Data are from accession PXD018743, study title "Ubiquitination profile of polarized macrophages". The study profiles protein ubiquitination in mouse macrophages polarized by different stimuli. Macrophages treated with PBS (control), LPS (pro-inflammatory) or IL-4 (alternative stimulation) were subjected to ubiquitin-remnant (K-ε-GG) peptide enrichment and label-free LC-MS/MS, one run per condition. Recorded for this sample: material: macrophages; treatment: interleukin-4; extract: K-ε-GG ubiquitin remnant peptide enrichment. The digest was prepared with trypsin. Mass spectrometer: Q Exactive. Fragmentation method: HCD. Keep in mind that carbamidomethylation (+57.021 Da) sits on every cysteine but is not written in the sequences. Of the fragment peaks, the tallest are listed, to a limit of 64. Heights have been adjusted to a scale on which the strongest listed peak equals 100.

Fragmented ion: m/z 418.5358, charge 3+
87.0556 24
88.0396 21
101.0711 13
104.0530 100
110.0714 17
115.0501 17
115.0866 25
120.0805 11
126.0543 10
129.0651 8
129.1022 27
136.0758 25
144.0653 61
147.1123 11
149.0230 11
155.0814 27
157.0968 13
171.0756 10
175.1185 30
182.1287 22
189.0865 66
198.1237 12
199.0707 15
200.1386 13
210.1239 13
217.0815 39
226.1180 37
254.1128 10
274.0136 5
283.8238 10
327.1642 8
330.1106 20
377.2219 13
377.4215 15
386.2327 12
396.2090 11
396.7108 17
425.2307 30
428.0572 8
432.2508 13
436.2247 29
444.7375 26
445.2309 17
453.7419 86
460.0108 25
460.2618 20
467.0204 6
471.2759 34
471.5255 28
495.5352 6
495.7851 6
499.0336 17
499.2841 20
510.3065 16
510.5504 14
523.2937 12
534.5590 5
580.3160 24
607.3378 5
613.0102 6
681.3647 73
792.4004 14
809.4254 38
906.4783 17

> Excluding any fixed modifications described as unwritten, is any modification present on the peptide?
Yes, it bears a diglycine remnant of ubiquitin on K8.

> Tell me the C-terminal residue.
It is arginine (R).

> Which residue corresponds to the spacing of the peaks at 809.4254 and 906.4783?
Taking the difference yields 97.0529, in agreement with proline (P), residue mass 97.0528.

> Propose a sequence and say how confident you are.
- DTMPQTYK(gg)R 99%

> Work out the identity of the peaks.
88.0396 (a1+); 101.0711 (Imm-Q); 104.0530 (Imm-M); 136.0758 (Imm-Y); 175.1185 (y1+); 189.0865 (a2+); 198.1237 (int(PQ-CO)); 199.0707 (b2-H2O+); 217.0815 (b2+); 226.1180 (int(PQ)); 327.1642 (int(PQT)); 330.1106 (b3-H2O+); 396.2090 (y5-H2O++); 444.7375 (y6-H2O++); 445.2309 (y6-NH3++); 453.7419 (y6++); 580.3160 (y3+); 681.3647 (y4+); 792.4004 (y5-NH3+); 809.4254 (y5+); 906.4783 (y6+)

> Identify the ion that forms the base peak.
The ion Imm-M gives the peak at m/z 104.0530; it corresponds to the immonium ion of methionine.